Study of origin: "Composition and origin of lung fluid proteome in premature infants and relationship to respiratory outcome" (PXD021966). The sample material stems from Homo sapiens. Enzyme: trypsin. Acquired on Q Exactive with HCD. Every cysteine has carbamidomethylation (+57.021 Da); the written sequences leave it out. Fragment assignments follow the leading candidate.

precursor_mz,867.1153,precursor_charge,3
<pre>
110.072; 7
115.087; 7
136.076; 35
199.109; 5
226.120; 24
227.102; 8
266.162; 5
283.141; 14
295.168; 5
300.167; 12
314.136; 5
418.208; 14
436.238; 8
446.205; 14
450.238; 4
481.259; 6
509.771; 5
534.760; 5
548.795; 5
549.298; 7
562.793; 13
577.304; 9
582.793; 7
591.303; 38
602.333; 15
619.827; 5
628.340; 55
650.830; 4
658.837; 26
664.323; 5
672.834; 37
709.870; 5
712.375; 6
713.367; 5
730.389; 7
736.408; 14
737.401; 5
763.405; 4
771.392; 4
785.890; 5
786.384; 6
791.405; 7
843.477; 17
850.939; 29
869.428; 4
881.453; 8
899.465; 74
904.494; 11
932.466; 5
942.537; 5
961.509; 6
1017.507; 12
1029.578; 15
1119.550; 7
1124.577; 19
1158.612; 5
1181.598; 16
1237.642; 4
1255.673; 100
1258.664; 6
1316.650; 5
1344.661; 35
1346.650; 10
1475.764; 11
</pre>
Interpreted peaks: 295.168 [y2], 602.333 [y5], 730.389 [y6], 843.477 [y7], 942.537 [y8], 1029.578 [y9], 1158.612 [y10], 1255.673 [y11], 628.340 [y11^2], 709.870 [y12^2], 1475.764 [y13], 850.939 [y15^2], 932.466 [y16^2], 266.162 [b2], 736.408 [b6], 899.465 [b7], 450.238 [b7^2], 1124.577 [b9], 562.793 [b9^2], 1181.598 [b10], 591.303 [b10^2], 1344.661 [b11], 672.834 [b11^2], 785.890 [b13^2], 713.367 [y6-NH3], 619.827 [y11-NH3^2], 881.453 [b7-H2O], 582.793 [b10-NH3^2], 664.323 [b11-NH3^2], 199.109 [internal PE-CO], 226.120 [internal PQ], 227.102 [internal PE], 283.141 [internal PQG], 314.136 [internal PES], 446.205 [internal YPQG], 110.072 [H immonium], 136.076 [Y immonium]
Proposed peptides:
  HKLDELYPQGYPESVIQHLGYL, confident
Source protein: Mesothelin (MSLN, Q13421); Taxon: Homo sapiens; Precursor neutral mass: 2598.324 Da; Cleavage: one end was not made by the enzyme